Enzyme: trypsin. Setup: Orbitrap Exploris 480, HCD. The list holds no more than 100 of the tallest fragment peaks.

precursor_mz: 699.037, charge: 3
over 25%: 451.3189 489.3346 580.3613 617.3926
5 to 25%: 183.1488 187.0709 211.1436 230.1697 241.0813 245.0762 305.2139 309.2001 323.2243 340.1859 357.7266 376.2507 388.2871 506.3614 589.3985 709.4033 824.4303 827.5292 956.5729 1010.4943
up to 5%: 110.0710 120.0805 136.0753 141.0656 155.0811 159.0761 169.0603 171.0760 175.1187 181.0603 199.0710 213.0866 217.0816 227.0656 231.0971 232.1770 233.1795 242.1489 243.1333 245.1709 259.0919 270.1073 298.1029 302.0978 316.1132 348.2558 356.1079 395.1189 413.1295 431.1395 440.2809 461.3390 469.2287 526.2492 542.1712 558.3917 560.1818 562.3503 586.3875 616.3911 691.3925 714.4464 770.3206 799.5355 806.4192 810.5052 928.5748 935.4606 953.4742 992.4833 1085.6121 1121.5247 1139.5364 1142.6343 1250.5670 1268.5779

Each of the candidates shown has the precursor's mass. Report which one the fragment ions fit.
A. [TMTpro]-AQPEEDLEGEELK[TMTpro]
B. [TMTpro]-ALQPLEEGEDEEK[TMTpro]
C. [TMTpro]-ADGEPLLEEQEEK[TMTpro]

Choice B ([TMTpro]-ALQPLEEGEDEEK[TMTpro]).

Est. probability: 0.99
Peak annotations: y1 (451.32), y2 (580.36), y3 (709.40), y4 (824.43), y5 (953.47), y6 (1010.49), y7 (1139.54), y8 (1268.58), b1 (376.25), b2 (489.33), b3 (617.39), b4 (714.45), b5 (827.53), b6 (956.57), b7 (1085.61), b8 (1142.63), y2-H2O (562.35), y3-H2O (691.39), y4-H2O (806.42), y5-H2O (935.46), y6-H2O (992.48), y7-H2O (1121.52), y8-H2O (1250.57), b5-NH3 (810.51), a1 (348.26), a2 (461.34), a3 (589.40), a5 (799.54), a6 (928.57), EG-CO internal (159.08), EG-H2O internal (169.06), PL-CO internal (183.15), EG internal (187.07), PL internal (211.14), ED-CO internal (217.08), ED-H2O internal (227.07), EE-CO internal (231.10), EE-H2O internal (241.08), LQ internal (242.15), LE internal (243.13), ED internal (245.08), EE internal (259.09), EEG-H2O internal (298.10), GED internal (302.10), EEG internal (316.11), PLE internal (340.19), EGED internal (431.14), PLEE internal (469.23), PLEEG internal (526.25), tag ion (305.21)